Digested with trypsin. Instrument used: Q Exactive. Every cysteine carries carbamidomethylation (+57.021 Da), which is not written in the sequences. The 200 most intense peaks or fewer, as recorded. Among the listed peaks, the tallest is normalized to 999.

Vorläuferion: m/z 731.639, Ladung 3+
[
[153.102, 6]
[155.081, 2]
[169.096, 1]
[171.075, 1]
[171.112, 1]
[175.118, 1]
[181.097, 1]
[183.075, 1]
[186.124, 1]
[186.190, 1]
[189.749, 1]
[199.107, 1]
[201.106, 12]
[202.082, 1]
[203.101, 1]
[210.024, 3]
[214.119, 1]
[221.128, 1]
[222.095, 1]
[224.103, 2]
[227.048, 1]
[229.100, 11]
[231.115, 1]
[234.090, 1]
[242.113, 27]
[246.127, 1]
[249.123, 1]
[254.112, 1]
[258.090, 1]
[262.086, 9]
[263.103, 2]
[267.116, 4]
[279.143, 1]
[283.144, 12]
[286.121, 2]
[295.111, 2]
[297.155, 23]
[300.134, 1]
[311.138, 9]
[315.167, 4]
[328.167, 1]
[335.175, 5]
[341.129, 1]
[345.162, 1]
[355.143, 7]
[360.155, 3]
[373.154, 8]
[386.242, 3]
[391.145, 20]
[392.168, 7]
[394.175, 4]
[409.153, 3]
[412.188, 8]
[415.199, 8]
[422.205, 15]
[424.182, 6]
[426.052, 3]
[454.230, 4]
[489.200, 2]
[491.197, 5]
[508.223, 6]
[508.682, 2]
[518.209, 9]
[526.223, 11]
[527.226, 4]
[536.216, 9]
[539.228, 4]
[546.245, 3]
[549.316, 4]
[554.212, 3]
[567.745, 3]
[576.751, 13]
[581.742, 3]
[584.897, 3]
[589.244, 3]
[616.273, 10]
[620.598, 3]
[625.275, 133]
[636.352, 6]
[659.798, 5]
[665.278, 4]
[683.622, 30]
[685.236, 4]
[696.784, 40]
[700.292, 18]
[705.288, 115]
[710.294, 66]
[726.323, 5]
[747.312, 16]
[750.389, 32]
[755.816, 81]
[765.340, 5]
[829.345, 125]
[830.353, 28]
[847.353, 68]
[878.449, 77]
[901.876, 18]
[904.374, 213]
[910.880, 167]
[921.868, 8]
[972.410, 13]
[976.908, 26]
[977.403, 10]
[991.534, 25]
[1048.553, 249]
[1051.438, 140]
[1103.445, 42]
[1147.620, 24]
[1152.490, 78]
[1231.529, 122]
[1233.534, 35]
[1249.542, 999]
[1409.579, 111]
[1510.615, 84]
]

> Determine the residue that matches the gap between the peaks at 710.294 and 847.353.
The gap equals 137.059 and corresponds to histidine (H), which has a residue mass of 137.059.

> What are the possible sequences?
SGPMYFTCPTFGHCQSGMK (0.99)

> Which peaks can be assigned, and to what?
335.18 is y3; 422.21 is y4; 710.29 is y6; 847.35 is y7; 424.18 is y7++; 904.37 is y8; 1051.44 is y9; 526.22 is y9++; 1152.49 is y10; 576.75 is y10++; 1249.54 is y11; 625.28 is y11++; 1409.58 is y12; 705.29 is y12++; 1510.62 is y13; 755.82 is y13++; 829.35 is y14++; 910.88 is y15++; 683.62 is y17+++; 242.11 is b3; 373.15 is b4; 536.22 is b5; 567.75 is y10-H2O++; 1231.53 is y11-H2O; 616.27 is y11-H2O++; 696.78 is y12-NH3++; 747.31 is y13-NH3++; 901.88 is y15-H2O++; 224.10 is b3-H2O; 355.14 is b4-H2O; 518.21 is b5-H2O; 665.28 is b6-H2O; 214.12 is a3; 508.22 is a5; 155.08 is int. GP; 171.11 is int. PT-CO; 181.10 is int. PT-H2O; 199.11 is int. PT; 201.11 is int. PM-CO; 221.13 is int. FT-CO; 229.10 is int. PM; 234.09 is int. TC-CO; 249.12 is int. FT; 258.09 is int. CP; 262.09 is int. TC; 267.12 is int. MY-CO; 283.14 is int. YF-CO; 286.12 is int. GPM; 295.11 is int. MY; 311.14 is int. YF; 391.15 is int. FTC-H2O; 394.18 is int. YFT-H2O; 409.15 is int. FTC; 412.19 is int. YFT; 539.23 is int. PMYF